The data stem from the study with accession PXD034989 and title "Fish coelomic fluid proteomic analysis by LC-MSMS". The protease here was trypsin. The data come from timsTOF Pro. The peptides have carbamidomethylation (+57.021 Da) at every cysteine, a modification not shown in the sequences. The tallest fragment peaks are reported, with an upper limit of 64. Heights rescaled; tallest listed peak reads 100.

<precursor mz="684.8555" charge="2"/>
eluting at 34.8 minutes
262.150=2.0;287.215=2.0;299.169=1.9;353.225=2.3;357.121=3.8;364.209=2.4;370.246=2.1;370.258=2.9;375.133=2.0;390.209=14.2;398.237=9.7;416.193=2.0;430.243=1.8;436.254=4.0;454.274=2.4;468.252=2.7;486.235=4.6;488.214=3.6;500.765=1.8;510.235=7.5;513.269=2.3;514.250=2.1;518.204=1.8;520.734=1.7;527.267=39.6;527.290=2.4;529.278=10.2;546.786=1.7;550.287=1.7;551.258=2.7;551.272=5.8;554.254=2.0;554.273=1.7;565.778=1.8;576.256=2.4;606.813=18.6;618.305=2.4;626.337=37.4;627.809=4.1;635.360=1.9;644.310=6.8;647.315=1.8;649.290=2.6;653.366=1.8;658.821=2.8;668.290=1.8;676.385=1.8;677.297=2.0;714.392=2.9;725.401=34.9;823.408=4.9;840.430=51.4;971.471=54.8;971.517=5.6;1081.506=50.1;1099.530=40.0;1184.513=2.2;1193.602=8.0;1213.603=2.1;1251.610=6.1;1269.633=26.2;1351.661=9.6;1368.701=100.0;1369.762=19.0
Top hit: VGLQMDVVHQSR (0.99)
Modified residues: none
Molecular formula: C57H97N19O18S
Share of listed intensity explained: 80%
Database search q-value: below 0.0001
Neutral mass: 1367.696 Da
Order taken from the database: S11-R12
Peaks accounted for: 262.150 y2 | 299.169 int(GLQ) | 370.246 a4 | 375.133 int(QMD) | 390.209 y3 | 398.237 b4 | 486.235 y8^2 | 488.214 int(LQMD) | 510.235 y4-NH3 | 527.267 y4 | 529.278 b5 | 606.813 y10^2 | 626.337 y5 | 644.310 b6 | 725.401 y6 | 823.408 y7-NH3 | 840.430 y7 | 971.471 y8 | 1081.506 y9-H2O | 1099.530 y9 | 1251.610 y11-H2O | 1269.633 y11 | 1368.701 prec